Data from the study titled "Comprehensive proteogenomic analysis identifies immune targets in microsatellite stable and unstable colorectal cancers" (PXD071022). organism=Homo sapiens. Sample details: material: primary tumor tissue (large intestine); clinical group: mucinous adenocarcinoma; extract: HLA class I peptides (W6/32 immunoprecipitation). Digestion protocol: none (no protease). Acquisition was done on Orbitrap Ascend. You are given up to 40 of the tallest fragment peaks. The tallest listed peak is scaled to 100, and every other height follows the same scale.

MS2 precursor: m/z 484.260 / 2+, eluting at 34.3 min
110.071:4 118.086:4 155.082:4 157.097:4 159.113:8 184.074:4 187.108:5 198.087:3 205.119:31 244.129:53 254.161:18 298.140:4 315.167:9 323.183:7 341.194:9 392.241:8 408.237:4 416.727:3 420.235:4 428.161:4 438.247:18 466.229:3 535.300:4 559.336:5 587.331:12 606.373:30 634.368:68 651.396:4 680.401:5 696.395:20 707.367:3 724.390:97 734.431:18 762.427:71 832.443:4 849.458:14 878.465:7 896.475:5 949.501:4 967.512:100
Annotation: y3 = 244.129, b2 = 254.161, b3 = 341.194, b5 = 587.331, b6 = 724.390, b8 = 878.465, b3-H2O = 323.183, b6-NH3 = 707.367, a5 = 559.336, a6 = 696.395, precursor = 967.512, imm H = 110.071
Rank 1: RPSFVHPGA, probability 99%
PTMs: none; Monoisotopic mass: 966.5035 Da; Cleavages seen: 5 of 8; From protein: DAZ-associated protein 2 (DAZAP2, Q15038); Protein positions: 47-55; Taxon: Homo sapiens; Observed mass: 966.505 Da; Order not fixed by the main ion series: R1-P2, F4-V5, P7-G8
Likely interfering peptide: RPSPPVQSV, charge 2, m/z 483.77; its peaks: y1 = 118.086, y2 = 205.119, b4 = 438.247, b5 = 535.300, b6 = 634.368, b7 = 762.427, b8 = 849.458